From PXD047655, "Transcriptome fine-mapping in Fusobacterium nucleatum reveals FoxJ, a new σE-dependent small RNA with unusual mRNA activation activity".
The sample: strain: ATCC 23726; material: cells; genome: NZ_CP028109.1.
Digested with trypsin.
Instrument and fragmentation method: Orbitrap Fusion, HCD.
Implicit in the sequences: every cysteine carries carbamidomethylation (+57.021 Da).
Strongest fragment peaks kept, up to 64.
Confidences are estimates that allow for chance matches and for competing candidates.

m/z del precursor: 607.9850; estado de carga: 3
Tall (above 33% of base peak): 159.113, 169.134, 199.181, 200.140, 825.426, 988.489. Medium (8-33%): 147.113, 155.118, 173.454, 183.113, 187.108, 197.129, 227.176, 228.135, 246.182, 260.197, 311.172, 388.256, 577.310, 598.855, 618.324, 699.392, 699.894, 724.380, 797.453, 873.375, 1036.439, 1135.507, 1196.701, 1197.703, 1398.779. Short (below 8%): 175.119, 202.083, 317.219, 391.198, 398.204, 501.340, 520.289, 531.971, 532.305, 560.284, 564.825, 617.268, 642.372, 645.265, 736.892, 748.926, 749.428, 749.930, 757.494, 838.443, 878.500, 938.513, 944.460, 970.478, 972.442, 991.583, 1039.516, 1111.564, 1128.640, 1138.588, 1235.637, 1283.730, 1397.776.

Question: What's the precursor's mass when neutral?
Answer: Using (m/z − 1.00728) × 3, the mass is 1820.933 Da.

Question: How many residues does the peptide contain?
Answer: Peptide length = 16 residues.

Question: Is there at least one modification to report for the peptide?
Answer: No modifications to list.

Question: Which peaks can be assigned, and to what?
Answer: y1 +K at 147.113, y2 +V at 246.182, y3 +A at 317.219, y3++ at 159.113, y4 +A at 388.256, y5 +I at 501.340, y8 +DYV at 878.500, y9 +L at 991.583, y10 +H at 1128.640, y10++ at 564.825, y13++ +SQE at 736.892, b2 +SV at 187.108

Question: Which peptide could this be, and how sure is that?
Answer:
1. SVYSQEHLDYVIAAVK, secure

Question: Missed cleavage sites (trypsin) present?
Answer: None were missed.